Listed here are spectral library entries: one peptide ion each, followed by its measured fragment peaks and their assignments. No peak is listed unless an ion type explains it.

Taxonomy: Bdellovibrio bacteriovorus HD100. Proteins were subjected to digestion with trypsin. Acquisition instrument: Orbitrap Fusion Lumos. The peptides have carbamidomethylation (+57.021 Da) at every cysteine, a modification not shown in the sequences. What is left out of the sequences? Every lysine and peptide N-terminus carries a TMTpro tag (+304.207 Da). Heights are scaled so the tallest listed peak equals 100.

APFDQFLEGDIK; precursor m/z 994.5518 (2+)
* 305.21 39 "tag ion"
* 348.26 27 "a1"
* 376.25 100 "b1"
* 451.32 41 "y1"
* 488.21 12 "internal PFDQ"
* 564.40 40 "y2"
* 620.37 7 "b3"
* 635.28 9 "internal PFDQF"
* 735.40 34 "b4"
* 736.45 37 "y4"
* 863.46 18 "b5"
* 865.50 22 "y5"
* 978.57 16 "y6"
* 1010.52 23 "b6"
* 1123.61 13 "b7"
* 1125.64 17 "y7"
* 1236.67 8 "y8-NH3"
* 1252.64 14 "b8"
* 1253.70 16 "y8"
* 1424.69 16 "b10"
* 1537.78 9 "b11"
* 1612.85 36 "y11"
Confidence: 99%

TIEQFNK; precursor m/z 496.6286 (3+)
* 120.08 58 "imm. F"
* 240.10 10 "internal EQ-H2O"
* 258.11 4 "internal EQ"
* 305.21 33 "tag ion"
* 378.27 8 "a1"
* 406.26 92 "b1"
* 451.32 80 "y1"
* 491.35 15 "a2"
* 501.33 17 "b2-H2O"
* 519.35 100 "b2"
* 548.33 16 "y2-NH3"
* 565.36 71 "y2"
* 620.39 13 "a3"
* 648.39 96 "b3"
* 695.40 6 "y3-NH3"
* 712.43 26 "y3"
* 748.45 8 "a4"
* 758.43 4 "b4-H2O"
* 776.45 53 "b4"
* 823.47 5 "y4-NH3"
Confidence: 99%

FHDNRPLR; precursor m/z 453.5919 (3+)
* 110.07 15 "imm. H"
* 175.12 20 "y1"
* 253.09 5 "internal HD"
* 271.15 3 "internal NR"
* 295.17 3 "b2++"
* 305.21 6 "tag ion"
* 319.69 12 "y5-NH3++"
* 328.20 100 "y5++"
* 352.69 4 "b3++"
* 367.25 3 "y3-H2O"
* 368.23 6 "y3-NH3"
* 385.26 27 "y3"
* 385.72 2 "y6++"
* 424.29 6 "a1"
* 445.73 12 "y7-NH3++"
* 447.92 13 "precursor-NH3+++"
* 638.37 13 "y5-NH3"
* 655.40 8 "y5"
* 704.37 23 "b3"
* 753.40 15 "y6-NH3"
* 770.43 3 "y6"
* 818.40 1 "b4"
* 890.46 10 "y7-NH3"
* 907.48 2 "y7"
Confidence: 99%

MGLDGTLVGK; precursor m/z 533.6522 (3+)
* 286.14 3 "internal GLD"
* 304.21 1 "y3++"
* 305.21 4 "tag ion"
* 436.25 11 "b1"
* 451.32 14 "y1"
* 493.28 20 "b2"
* 508.34 100 "y2"
* 578.36 4 "a3"
* 606.36 24 "b3"
* 607.41 39 "y3"
* 720.49 3 "y4"
* 721.39 23 "b4"
* 778.41 20 "b5"
* 851.46 9 "a6"
* 861.44 38 "b6-H2O"
* 879.45 36 "b6"
* 964.55 3 "a7"
* 974.53 4 "b7-H2O"
* 992.54 8 "b7"
Confidence: 99%

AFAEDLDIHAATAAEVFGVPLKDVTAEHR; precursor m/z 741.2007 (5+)
* 110.07 10 "imm. H"
* 120.08 16 "imm. F"
* 305.21 7 "tag ion"
* 312.18 11 "y2"
* 490.62 16 "y10+++"
* 490.95 17 "y10+++ 13C"
* 613.30 7 "y5"
* 630.36 14 "y8++"
* 658.85 25 "b9++"
* 694.36 19 "b10++"
* 729.88 23 "b11++"
* 735.42 100 "y10++"
* 806.92 15 "b13-H2O++"
* 807.42 20 "b13-H2O++ 13C"
* 813.47 22 "y12++"
* 815.93 16 "b13++"
* 816.42 19 "b13++ 13C"
* 851.44 25 "b14++"
* 851.94 32 "b14++ 13C"
* 915.96 51 "b15++"
* 916.47 72 "b15++ 13C"
* 965.50 15 "b16++"
* 1066.54 20 "b7"
* 1179.63 11 "b8"
Confidence: 99%

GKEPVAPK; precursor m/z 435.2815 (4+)
* 274.69 32 "y2++"
* 305.21 6 "tag ion"
* 362.24 2 "b1"
* 397.77 29 "b2++"
* 451.32 33 "y1"
* 462.29 100 "b3++"
* 510.82 14 "b4++"
* 548.37 34 "y2"
* 560.35 24 "b5++"
* 595.87 6 "b6++"
* 619.41 5 "y3"
Confidence: 99%